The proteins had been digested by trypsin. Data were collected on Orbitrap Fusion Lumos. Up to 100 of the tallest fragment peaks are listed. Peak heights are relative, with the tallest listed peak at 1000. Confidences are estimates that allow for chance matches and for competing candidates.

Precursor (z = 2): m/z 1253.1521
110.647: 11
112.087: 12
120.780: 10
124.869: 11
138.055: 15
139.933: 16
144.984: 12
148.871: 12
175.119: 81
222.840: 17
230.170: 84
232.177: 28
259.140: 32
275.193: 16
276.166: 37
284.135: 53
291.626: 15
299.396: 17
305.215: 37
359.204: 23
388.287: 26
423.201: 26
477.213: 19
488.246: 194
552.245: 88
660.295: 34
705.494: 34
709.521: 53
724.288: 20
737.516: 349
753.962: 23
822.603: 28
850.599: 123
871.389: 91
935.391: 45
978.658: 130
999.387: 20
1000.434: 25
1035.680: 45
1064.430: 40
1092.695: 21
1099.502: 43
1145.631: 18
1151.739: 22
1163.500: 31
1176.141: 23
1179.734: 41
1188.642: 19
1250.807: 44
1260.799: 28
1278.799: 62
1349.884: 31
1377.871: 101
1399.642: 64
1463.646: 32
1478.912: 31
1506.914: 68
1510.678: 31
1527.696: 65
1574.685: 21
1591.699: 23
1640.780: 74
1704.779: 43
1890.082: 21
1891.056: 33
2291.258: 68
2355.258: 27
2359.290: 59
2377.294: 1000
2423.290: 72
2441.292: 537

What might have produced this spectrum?
- (+304.21)-K(+304.21)IQGGSVVEM(+15.99)QGDEM(+15.99)TR, probability 99%

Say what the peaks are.
  112.087 R-NH3 immonium
  175.119 y1
  259.140 y2-NH3
  276.166 y2
  305.215 tag ion
  359.204 y3-CH4SO
  423.201 y3
  488.246 y4-CH4SO
  552.245 y4
  660.295 y6-CH4SO
  709.521 a1
  724.288 y6
  737.516 b1
  753.962 b9++
  822.603 a2
  850.599 b2
  935.391 y8-CH4SO
  978.658 b3
  999.387 y8
  1035.680 b4
  1064.430 y9-CH4SO
  1092.695 b5
  1151.739 a6
  1163.500 y10-CH4SO
  1179.734 b6
  1250.807 a7
  1260.799 b7-H2O
  1278.799 b7
  1377.871 b8
  1463.646 y14-CH4SO
  1478.912 a9
  1506.914 b9
  1591.699 y15-CH4SO
  1704.779 y16-CH4SO

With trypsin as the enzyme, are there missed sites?
1; cleavage was missed after K1.